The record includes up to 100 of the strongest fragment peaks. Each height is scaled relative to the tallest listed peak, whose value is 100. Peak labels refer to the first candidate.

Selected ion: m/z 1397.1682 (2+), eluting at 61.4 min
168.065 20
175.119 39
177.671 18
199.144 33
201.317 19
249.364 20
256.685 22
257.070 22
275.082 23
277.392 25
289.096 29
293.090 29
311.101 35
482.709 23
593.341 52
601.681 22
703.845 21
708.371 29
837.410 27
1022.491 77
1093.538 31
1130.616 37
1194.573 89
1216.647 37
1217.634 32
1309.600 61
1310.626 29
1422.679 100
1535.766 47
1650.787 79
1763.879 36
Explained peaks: 175.12 = y1 +R, 593.34 = y5, 708.37 = y6 +D, 837.41 = y7 +E, 1022.49 = y9 +GQ, 1093.54 = y10 +A, 1194.57 = y11 +T, 1309.60 = y12 +D, 1422.68 = y13 +L, 1535.77 = y14 +I, 1650.79 = y15 +D, 1763.88 = y16 +I, 199.14 = b2 +VV, 289.10 = C[Carbamidomethyl]Q internal
Sequence: VVLDGEEC[Carbamidomethyl]QIDILDTAGQEDYAAIR - 99%
PTMs: carbamidomethylation on C8 | Monoisotopic mass: 2792.3175 Da | Precursor error: +1.6 ppm | Intensity explained: 63% | Residues whose order the peaks leave open: L3-Q9, G17-Q18, Y21-I24

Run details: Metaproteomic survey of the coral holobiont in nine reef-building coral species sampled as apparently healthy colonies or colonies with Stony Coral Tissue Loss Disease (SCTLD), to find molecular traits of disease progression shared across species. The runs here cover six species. Conditions of this sample: organism: Meandrina meandrites; material: coral nubbin (tissue with skeleton). The sample was digested using trypsin. Mass spectrometer used: Orbitrap Fusion Lumos.